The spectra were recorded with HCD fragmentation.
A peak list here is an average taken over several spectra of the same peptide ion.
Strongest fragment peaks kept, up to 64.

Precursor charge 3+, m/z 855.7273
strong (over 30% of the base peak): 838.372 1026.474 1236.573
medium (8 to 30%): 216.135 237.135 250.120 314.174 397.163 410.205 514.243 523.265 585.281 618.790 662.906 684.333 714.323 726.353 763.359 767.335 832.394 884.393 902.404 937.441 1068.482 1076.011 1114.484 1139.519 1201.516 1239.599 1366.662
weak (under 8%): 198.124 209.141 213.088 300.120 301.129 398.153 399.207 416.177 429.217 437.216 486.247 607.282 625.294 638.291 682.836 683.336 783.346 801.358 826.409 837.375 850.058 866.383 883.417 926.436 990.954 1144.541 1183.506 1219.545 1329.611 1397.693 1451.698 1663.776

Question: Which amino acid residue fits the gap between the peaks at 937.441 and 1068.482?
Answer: The separation is 131.041, consistent with methionine (M) at residue mass 131.040.

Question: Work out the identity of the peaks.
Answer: 198.124 is int SK-H2O; 209.141 is int HV-CO; 213.088 is int PD; 216.135 is int SK; 237.135 is int HV; 250.120 is a2; 300.120 is int PDS; 301.129 is int YH; 397.163 is b3-H2O; 399.207 is int PAMV; 437.216 is int HVAE; 486.247 is a4; 514.243 is b4; 523.265 is y4; 585.281 is b5; 618.790 is y11²⁺; 638.291 is y5; 682.836 is y12²⁺; 683.336 is y12²⁺+i; 714.323 is b6; 726.353 is y13²⁺; 763.359 is y21³⁺; 767.335 is y6; 783.346 is b7-H2O; 801.358 is b7; 832.394 is y15²⁺; 838.372 is y7; 850.058 is p-NH3³⁺; 884.393 is b8-H2O; 902.404 is b8; 926.436 is y17²⁺; 937.441 is y8; 990.954 is y18²⁺; 1026.474 is y19²⁺; 1068.482 is y9; 1076.011 is y20²⁺; 1114.484 is b10; 1139.519 is y10; 1144.541 is y21²⁺; 1183.506 is b11-H2O; 1201.516 is b11; 1219.545 is y11-NH3; 1236.573 is y11; 1329.611 is b12; 1451.698 is y13; 1663.776 is y15

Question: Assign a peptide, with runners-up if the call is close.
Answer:
- NYHVAESTPDSKPAMVAEDYANR [near certain, 99%]